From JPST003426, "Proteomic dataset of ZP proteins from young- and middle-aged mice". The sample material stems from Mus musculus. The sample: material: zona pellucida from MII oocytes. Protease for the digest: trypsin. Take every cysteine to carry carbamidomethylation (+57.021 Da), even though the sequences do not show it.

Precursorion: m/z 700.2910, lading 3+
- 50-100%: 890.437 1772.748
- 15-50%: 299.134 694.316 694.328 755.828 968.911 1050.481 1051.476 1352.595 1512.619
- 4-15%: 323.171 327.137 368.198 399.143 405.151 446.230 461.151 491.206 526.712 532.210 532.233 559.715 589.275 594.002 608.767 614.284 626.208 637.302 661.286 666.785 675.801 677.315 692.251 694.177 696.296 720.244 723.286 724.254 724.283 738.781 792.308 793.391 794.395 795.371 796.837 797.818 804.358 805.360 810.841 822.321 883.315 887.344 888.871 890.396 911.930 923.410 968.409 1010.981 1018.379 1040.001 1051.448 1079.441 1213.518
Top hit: YYYVCHYCPVGNYQGR
P(correct): 0.99
PTMs: only the fixed ones
Chemical formula: C95H127N25O26S2
Share of listed intensity explained: 47%
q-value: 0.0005
Protein: Cysteine-rich secretory protein 1 (Crisp1, Q03401)
Residues: 164-179
Species: Mus musculus
Measured neutral mass: 2097.851 Da
Order not shown by the fragments: N12-R16
Interpreted peaks:
637.302: y5
694.328: y6
793.391: y7
890.437: y8
1050.481: y9
1213.518: y10
675.801: y11 2+
755.828: y12 2+
805.360: y13 2+
1772.748: y14
968.409: y15 2+
327.137: b2
589.275: b4
796.837: y13-NH3 2+
299.134: a2
1051.476: y9 13C